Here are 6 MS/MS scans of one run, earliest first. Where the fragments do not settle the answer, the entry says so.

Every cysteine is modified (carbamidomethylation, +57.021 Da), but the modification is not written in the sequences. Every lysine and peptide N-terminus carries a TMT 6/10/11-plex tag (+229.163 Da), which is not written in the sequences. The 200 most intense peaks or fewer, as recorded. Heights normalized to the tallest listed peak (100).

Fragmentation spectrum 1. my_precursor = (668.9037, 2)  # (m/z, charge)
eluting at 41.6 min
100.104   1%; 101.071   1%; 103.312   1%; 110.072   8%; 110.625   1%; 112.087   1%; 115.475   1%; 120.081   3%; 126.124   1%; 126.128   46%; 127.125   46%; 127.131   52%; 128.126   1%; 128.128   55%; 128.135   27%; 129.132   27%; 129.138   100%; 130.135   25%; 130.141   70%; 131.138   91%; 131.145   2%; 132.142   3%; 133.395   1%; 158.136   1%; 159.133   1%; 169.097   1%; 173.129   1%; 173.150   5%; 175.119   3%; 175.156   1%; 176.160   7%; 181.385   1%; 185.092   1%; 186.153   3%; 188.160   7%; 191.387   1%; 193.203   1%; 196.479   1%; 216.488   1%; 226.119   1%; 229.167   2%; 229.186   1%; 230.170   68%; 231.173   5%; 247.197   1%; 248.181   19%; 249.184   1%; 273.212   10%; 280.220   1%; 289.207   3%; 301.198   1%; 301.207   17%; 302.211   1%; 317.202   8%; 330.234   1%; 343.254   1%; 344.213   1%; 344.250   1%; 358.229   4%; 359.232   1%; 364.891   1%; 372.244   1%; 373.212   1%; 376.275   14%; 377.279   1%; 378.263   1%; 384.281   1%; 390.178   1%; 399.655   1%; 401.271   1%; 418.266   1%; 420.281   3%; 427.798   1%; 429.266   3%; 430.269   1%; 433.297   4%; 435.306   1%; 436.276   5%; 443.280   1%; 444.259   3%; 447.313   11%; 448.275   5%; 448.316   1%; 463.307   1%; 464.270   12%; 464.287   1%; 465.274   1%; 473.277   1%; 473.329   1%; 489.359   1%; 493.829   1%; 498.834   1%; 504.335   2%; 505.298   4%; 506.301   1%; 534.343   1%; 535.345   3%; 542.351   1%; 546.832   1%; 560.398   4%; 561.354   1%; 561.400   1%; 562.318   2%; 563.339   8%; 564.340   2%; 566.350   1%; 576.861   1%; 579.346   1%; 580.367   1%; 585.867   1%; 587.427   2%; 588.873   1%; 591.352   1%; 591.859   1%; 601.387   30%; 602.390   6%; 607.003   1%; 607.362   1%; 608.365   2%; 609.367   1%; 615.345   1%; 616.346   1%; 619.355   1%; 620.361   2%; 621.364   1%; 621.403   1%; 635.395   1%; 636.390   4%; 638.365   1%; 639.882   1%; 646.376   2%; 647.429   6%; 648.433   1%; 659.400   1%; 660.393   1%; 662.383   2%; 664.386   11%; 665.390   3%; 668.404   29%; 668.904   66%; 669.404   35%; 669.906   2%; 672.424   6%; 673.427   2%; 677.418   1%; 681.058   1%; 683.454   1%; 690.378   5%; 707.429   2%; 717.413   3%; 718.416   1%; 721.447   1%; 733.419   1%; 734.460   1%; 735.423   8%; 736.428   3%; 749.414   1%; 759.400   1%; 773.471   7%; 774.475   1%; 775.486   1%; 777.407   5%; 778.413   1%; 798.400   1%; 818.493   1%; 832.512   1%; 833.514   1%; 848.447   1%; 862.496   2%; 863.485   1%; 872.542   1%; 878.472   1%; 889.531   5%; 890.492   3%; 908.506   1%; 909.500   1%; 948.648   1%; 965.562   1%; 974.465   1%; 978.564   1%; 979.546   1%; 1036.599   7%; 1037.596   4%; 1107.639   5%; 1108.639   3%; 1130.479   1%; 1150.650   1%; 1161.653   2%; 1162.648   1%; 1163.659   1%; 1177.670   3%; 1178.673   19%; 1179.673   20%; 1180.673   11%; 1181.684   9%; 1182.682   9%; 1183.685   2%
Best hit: SFVTAPQK via the M+1 peak
Probability: 0.99
Mods: only the fixed ones | Molecular formula: C56[13C]8H104N12[15N]2O16 | Calculated mass: 1334.7964 Da | Neutral mass: 1335.793 Da (M+1 peak)
Matched peaks: 376.275 y1, 504.335 y2, 601.387 y3, 672.424 y4, 773.471 y5, 872.542 y6, 317.202 b1, 464.270 b2, 563.339 b3, 664.386 b4, 735.423 b5, 646.376 b4-H2O, 717.413 b5-H2O, 289.207 a1, 436.276 a2, 535.345 a3, 636.390 a4, 707.429 a5, 659.400 precursor-H2O²⁺, 668.404 precursor²⁺, 101.071 imm. Q, 120.081 imm. F, 230.170 whole tag, 126.124 reporter, 126.128 reporter, 127.125 reporter, 127.131 reporter, 128.126 reporter, 128.128 reporter, 128.135 reporter, 129.132 reporter, 129.138 reporter, 130.135 reporter, 130.141 reporter, 131.138 reporter, 131.145 reporter, 132.142 reporter isotope, 231.173 whole tag isotope, 377.279 y1 isotope, 465.274 b2 isotope, 564.340 b3 isotope, 602.390 y3 isotope, 665.390 b4 isotope, 668.904 precursor²⁺ isotope, 669.404 precursor²⁺ 2nd isotope, 669.906 precursor²⁺ 3rd isotope, 673.427 y4 isotope, 718.416 b5-H2O isotope, 736.428 b5 isotope, 774.475 y5 isotope, 775.486 y5 2nd isotope

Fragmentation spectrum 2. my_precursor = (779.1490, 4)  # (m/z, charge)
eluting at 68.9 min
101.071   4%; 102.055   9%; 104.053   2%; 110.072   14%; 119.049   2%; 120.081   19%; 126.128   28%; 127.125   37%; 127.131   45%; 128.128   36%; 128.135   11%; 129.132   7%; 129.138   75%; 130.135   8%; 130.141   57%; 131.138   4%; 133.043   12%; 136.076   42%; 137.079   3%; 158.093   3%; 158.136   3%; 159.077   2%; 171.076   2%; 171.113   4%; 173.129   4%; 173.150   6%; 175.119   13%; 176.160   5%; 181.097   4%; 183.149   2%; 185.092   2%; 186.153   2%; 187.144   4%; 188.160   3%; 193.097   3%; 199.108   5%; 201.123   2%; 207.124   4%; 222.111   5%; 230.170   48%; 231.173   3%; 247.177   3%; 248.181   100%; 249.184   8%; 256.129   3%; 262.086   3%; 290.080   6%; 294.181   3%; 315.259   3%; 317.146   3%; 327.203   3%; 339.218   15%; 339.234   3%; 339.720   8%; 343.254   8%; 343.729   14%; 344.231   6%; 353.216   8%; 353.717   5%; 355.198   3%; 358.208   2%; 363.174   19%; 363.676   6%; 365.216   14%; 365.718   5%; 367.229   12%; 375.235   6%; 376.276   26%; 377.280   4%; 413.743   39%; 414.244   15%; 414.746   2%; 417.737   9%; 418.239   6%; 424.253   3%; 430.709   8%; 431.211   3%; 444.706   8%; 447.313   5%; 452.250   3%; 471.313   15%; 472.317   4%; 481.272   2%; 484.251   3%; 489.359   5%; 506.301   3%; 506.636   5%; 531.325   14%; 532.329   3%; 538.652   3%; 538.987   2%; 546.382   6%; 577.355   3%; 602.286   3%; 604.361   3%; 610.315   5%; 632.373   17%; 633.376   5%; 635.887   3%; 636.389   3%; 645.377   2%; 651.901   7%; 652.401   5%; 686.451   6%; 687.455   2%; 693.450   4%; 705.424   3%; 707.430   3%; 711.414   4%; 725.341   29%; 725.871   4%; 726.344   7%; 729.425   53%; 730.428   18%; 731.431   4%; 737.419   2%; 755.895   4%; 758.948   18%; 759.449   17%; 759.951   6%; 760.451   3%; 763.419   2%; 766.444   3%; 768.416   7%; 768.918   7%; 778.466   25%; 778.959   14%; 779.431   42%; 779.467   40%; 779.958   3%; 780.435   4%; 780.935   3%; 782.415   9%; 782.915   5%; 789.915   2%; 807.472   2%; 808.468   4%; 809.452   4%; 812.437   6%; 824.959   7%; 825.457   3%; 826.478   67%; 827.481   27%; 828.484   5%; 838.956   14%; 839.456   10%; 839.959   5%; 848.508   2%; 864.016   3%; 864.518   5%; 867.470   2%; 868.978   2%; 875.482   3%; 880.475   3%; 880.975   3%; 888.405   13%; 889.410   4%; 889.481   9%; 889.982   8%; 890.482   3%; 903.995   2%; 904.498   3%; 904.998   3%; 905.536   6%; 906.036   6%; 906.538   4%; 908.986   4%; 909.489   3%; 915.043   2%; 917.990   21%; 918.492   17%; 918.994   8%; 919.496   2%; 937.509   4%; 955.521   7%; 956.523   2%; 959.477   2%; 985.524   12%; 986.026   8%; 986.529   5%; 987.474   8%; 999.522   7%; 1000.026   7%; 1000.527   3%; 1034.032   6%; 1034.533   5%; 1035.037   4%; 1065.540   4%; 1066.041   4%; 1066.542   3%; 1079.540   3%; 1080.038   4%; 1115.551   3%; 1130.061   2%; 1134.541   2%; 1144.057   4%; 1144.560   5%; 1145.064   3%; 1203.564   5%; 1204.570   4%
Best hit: ARHGGEDYVFSLLTGYCEPPTGVSLR via the M+3 peak
Probability: 0.90
Mods: only the fixed ones | Molecular formula: C135[13C]4H213N36[15N]O42S | Calculated mass: 3109.5494 Da | Neutral mass: 3112.567 Da (M+3 peak)
Matched peaks: 175.119 y1, 375.235 y3, 531.325 y5, 632.373 y6, 729.425 y7, 365.216 y7²⁺, 826.478 y8, 413.743 y8²⁺, 955.521 y9, 1115.551 b8, 158.093 y1-NH3, 358.208 y3-NH3, 711.414 y7-H2O, 808.468 y8-H2O, 809.452 y8-NH3, 937.509 y9-H2O, 1134.541 b18-NH3²⁺, 256.129 internal PTG, 355.198 internal PTGV, 452.250 internal PPTGV, 102.055 imm. E, 110.072 imm. H, 120.081 imm. F, 133.043 imm. C(cam), 136.076 imm. Y, 230.170 whole tag, 126.128 reporter, 127.125 reporter, 127.131 reporter, 128.128 reporter, 128.135 reporter, 129.132 reporter, 129.138 reporter, 130.135 reporter, 130.141 reporter, 131.138 reporter, 137.079 imm. Y isotope, 231.173 whole tag isotope, 365.718 y7²⁺ isotope, 414.244 y8²⁺ isotope, 414.746 y8²⁺ 2nd isotope, 532.329 y5 isotope, 633.376 y6 isotope, 730.428 y7 isotope, 731.431 y7 2nd isotope, 827.481 y8 isotope, 828.484 y8 2nd isotope, 956.523 y9 isotope

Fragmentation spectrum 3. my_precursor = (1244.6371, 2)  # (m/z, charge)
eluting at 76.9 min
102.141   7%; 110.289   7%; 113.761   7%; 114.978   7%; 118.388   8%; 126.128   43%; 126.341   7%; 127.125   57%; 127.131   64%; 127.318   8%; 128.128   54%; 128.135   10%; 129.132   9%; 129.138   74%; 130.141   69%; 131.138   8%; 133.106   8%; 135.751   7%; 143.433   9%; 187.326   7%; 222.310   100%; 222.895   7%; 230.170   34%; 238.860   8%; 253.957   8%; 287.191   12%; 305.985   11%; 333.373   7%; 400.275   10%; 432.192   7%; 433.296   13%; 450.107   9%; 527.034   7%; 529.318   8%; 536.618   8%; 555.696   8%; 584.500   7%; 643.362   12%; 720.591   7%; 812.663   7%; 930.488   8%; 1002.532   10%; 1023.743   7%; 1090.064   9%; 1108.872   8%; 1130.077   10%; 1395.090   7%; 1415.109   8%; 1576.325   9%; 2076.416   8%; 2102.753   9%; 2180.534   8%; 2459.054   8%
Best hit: GLENMGVAFQSMMTGGNVGK via the M+2 peak
Probability: 0.90
Mods: only the fixed ones | Molecular formula: C100[13C]8H178N26[15N]2O32S3 | Calculated mass: 2485.2533 Da | Neutral mass: 2487.260 Da (M+2 peak)
Matched peaks: 433.296 y2, 287.191 b1, 400.275 b2, 529.318 b3, 643.362 b4, 930.488 b7, 230.170 whole tag, 126.128 reporter, 127.125 reporter, 127.131 reporter, 128.128 reporter, 128.135 reporter, 129.132 reporter, 129.138 reporter, 130.141 reporter, 131.138 reporter

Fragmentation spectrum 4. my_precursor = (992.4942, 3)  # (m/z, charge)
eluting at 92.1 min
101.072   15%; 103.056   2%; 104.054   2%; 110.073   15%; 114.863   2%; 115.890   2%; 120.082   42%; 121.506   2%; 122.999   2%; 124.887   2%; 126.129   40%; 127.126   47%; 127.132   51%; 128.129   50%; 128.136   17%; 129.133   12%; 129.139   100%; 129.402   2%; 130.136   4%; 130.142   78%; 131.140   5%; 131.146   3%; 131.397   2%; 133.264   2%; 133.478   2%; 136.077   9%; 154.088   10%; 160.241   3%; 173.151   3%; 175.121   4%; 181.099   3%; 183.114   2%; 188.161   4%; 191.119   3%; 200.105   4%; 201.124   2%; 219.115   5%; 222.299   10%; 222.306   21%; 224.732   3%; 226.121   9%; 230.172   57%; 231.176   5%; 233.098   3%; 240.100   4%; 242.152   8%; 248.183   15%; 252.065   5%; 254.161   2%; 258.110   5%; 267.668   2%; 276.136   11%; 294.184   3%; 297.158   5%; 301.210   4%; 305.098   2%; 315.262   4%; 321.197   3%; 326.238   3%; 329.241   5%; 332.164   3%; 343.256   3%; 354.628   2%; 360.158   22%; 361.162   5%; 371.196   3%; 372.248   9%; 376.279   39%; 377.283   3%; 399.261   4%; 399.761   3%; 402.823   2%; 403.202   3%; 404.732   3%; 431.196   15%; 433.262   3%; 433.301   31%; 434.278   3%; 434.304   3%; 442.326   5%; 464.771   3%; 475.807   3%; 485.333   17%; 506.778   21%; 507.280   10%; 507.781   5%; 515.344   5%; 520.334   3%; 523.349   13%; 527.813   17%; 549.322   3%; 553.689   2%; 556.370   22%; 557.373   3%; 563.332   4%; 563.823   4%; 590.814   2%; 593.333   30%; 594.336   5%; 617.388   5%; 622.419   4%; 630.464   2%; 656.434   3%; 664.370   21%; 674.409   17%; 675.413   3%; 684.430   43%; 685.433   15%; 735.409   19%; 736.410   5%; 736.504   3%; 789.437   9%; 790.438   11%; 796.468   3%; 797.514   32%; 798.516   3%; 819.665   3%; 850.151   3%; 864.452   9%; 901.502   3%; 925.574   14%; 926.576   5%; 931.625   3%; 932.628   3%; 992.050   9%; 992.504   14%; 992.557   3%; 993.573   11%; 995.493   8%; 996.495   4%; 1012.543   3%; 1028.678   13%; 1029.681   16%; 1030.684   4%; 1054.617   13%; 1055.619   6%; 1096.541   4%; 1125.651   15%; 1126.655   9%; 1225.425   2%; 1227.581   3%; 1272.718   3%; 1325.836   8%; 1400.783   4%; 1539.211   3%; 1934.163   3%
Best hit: AALAQLQEAFQMTDMTMEAACGK via the M+1 peak
Probability: 0.99
Mods: only the fixed ones | Molecular formula: C120[13C]8H210N30[15N]2O40S4 | Calculated mass: 2973.4474 Da | Neutral mass: 2974.461 Da (M+1 peak)
Matched peaks: 376.279 y1, 433.301 y2, 593.333 y3, 664.370 y4, 735.409 y5, 864.452 y6, 995.493 y7, 1096.541 y8, 1227.581 y9, 301.210 b1, 372.248 b2, 485.333 b3, 556.370 b4, 684.430 b5, 797.514 b6, 925.574 b7, 1054.617 b8, 1125.651 b9, 1272.718 b10, 1400.783 b11, 656.434 a5, 191.119 internal AF-CO, 200.105 internal AQ, 219.115 internal AF, 233.098 internal MT, 240.100 internal QE-H2O, 242.152 internal QL, 258.110 internal QE, 276.136 internal FQ, 371.196 internal LQE, 101.072 imm. Q, 104.054 imm. M, 120.082 imm. F, 230.172 whole tag, 126.129 reporter, 127.126 reporter, 127.132 reporter, 128.129 reporter, 128.136 reporter, 129.133 reporter, 129.139 reporter, 130.136 reporter, 130.142 reporter, 131.140 reporter, 131.146 reporter, 231.176 whole tag isotope, 377.283 y1 isotope, 434.304 y2 isotope, 557.373 b4 isotope, 594.336 y3 isotope, 685.433 b5 isotope, 736.410 y5 isotope, 798.516 b6 isotope, 926.576 b7 isotope, 996.495 y7 isotope, 1055.619 b8 isotope, 1126.655 b9 isotope

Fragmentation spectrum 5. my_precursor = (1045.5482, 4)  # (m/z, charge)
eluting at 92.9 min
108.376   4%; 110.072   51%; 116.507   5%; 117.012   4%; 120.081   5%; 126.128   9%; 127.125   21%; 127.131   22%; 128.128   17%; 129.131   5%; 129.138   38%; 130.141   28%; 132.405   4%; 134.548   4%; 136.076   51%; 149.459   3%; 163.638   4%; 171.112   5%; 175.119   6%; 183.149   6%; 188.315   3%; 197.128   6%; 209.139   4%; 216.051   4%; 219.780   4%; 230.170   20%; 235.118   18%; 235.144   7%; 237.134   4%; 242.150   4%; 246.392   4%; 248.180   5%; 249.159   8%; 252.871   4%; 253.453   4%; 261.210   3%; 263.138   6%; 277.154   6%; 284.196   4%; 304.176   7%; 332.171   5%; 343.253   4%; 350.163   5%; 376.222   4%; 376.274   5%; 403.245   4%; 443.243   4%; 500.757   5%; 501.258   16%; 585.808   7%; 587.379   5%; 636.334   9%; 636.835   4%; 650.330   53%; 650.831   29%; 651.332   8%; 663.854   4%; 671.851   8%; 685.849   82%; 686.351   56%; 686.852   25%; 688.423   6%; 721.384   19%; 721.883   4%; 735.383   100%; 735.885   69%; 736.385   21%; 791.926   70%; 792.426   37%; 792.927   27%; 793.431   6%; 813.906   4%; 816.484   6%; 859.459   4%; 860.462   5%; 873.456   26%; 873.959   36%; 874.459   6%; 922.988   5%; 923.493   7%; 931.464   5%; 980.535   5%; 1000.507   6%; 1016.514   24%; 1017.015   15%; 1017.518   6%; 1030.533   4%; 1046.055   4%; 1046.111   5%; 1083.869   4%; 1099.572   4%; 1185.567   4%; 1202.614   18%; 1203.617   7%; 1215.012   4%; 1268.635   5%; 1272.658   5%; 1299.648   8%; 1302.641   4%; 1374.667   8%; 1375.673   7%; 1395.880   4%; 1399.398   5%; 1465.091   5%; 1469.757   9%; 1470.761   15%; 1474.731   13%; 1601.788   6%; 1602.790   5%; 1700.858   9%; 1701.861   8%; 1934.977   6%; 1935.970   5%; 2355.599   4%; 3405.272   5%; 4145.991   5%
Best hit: CLRPEDVAEAVIYVLSTPPHVQVGDIQMRPTEQVT via the M+2 peak
Probability: 0.90
Mods: only the fixed ones | Molecular formula: C180[13C]4H299N48[15N]O57S2 | Calculated mass: 4176.1550 Da | Neutral mass: 4178.164 Da (M+2 peak)
Matched peaks: 1202.614 y10, 1374.667 y12, 1601.788 y14, 1700.858 y15, 1934.977 y17, 1016.514 y18²⁺, 443.243 b5²⁺, 1000.507 b6, 500.757 b6²⁺, 1099.572 b7, 585.808 b8²⁺, 1299.648 b9, 650.330 b9²⁺, 685.849 b10²⁺, 1469.757 b11, 735.383 b11²⁺, 791.926 b12²⁺, 873.456 b13²⁺, 922.988 b14²⁺, 859.459 b21³⁺, 171.112 internal VA, 209.139 internal HV-CO, 235.118 internal PH, 235.144 internal YV-CO, 237.134 internal HV, 242.150 internal IQ, 249.159 internal IY-CO, 263.138 internal YV, 277.154 internal IY, 284.196 internal AVI, 332.171 internal PPH, 376.222 internal VIY, 110.072 imm. H, 136.076 imm. Y, 230.170 whole tag, 126.128 reporter, 127.125 reporter, 127.131 reporter, 128.128 reporter, 129.131 reporter, 129.138 reporter, 130.141 reporter, 501.258 b6²⁺ isotope, 650.831 b9²⁺ isotope, 651.332 b9²⁺ 2nd isotope, 686.351 b10²⁺ isotope, 686.852 b10²⁺ 2nd isotope, 735.885 b11²⁺ isotope, 736.385 b11²⁺ 2nd isotope, 792.426 b12²⁺ isotope, 792.927 b12²⁺ 2nd isotope, 793.431 b12²⁺ 3rd isotope, 873.959 b13²⁺ isotope, 874.459 b13²⁺ 2nd isotope, 923.493 b14²⁺ isotope, 1017.015 y18²⁺ isotope, 1017.518 y18²⁺ 2nd isotope, 1203.617 y10 isotope, 1375.673 y12 isotope, 1470.761 b11 isotope, 1602.790 y14 isotope, 1701.861 y15 isotope, 1935.970 y17 isotope

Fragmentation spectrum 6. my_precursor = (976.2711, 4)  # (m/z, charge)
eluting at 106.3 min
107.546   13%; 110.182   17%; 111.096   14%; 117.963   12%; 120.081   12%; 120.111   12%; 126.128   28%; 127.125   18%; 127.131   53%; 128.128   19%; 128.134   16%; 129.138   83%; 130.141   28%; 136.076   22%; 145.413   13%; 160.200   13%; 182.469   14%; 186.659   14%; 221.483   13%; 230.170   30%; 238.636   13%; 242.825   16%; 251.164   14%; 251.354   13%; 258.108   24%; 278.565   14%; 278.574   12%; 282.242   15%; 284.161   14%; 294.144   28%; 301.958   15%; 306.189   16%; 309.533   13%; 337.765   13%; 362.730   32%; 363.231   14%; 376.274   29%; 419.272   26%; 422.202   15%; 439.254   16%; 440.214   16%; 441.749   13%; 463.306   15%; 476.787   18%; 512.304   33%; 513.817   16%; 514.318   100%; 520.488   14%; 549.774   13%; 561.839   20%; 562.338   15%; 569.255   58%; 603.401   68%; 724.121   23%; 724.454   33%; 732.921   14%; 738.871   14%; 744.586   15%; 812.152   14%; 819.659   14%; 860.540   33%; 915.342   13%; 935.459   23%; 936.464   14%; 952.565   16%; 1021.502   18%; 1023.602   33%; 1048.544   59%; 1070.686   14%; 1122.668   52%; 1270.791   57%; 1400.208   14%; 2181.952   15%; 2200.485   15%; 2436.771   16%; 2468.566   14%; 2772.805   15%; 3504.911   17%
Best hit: GVQPLLDAVLEYLPNPSEVQNYAILN[+0.9840]QNDSK via the M+1 peak
Probability: 0.50
Alternative assignments: GVQPLLDAVLEYLPNPSEVQNYAILNQN[+0.9840]DSK via the M+1 peak, 0.30; GVQPLLDAVLEYLPNPSEVQNYAILNQ[+0.9840]NDSK via the M+1 peak, 0.10
Neutral mass: 3901.055 Da (M+1 peak)
Matched peaks, taking the likeliest candidate: 376.274 y1, 463.306 y2, 935.459 y6, 1048.544 y7, 514.318 b3, 952.565 b7, 1023.602 b8, 1122.668 b9, 439.254 internal PLLD, 136.076 imm. Y, 230.170 whole tag, 126.128 reporter, 127.125 reporter, 127.131 reporter, 128.128 reporter, 128.134 reporter, 129.138 reporter, 130.141 reporter, 936.464 y6 isotope

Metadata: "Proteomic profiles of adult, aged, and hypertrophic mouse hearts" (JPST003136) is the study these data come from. Species of origin: Mus musculus. The protein sample was treated with trypsin for digestion. Instrument: Q Exactive (fragmentation by HCD).